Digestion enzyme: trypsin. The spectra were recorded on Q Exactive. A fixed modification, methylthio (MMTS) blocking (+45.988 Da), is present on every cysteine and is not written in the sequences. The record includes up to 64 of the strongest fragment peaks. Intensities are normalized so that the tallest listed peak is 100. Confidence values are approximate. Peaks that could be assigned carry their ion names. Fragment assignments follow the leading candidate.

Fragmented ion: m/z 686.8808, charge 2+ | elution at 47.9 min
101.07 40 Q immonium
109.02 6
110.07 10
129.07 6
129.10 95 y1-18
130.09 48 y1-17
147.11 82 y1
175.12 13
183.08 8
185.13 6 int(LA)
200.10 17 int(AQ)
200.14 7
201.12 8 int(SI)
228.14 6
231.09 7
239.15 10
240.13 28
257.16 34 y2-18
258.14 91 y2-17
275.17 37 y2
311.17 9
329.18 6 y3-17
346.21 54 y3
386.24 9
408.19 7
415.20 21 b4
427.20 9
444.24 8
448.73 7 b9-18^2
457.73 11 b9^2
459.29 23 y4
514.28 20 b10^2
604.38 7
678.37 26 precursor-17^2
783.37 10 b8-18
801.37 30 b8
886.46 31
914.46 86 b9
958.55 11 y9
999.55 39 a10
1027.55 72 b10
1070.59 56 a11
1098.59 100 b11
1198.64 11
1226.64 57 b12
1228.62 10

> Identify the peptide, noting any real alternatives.
SGNRPTTSILAQK - 99%

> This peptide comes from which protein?
Glucose-6-phosphate isomerase (PGI1, P12709), residues 470 to 482.

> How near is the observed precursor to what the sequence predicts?
Computed m/z 686.8808, giving 0.0 ppm error.